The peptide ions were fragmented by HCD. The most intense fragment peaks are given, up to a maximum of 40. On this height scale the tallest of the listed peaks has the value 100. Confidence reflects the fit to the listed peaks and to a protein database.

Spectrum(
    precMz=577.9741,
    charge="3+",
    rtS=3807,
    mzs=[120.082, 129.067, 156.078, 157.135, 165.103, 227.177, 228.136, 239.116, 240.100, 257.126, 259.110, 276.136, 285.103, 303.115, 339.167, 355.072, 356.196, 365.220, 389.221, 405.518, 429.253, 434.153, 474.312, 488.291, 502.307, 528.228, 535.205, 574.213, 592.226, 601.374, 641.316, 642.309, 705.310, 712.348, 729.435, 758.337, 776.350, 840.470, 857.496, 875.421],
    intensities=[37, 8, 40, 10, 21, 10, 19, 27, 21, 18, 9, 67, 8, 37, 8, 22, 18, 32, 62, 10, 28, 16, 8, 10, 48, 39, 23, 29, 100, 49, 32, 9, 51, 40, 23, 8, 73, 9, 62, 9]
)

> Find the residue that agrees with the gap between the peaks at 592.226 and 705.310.
With a residue mass of 113.084, leucine or isoleucine (L/I) matches the gap of 113.084.

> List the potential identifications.
#1 FQLLVQQVALGTMM(+15.99)H, near certain, 98%

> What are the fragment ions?
y5 = 592.23, y7 = 776.35, b2 = 276.14, b3 = 389.22, b7 = 857.50, y6 = 705.31, b5 = 601.37, b4 = 502.31, y7-64 = 712.35, y1 = 156.08, y5-64 = 528.23, immonium F = 120.08, y2 = 303.12, y6-64 = 641.32, y5-18 = 574.21, y2-64 = 239.12, y4 = 535.21, b6 = 729.44, internal-VQ = 228.14, internal-QQ = 257.13, internal-VQQ = 356.20, y3 = 434.15, internal-LL = 227.18, y8 = 875.42, b7-17 = 840.47, b2-17 = 259.11, a4 = 474.31, y7-18 = 758.34, y2-18 = 285.10

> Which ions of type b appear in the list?
b2, b3, b4, b5, b6 and b7.

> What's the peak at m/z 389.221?
m/z 389.221 is labelled b3, which refers to the first 3 residues (FQL), charge 1+.

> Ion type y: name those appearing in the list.
y1, y2, y3, y4, y5, y6, y7 and y8.

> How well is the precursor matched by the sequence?
Calculated m/z: 577.9689; error: +9.0 ppm.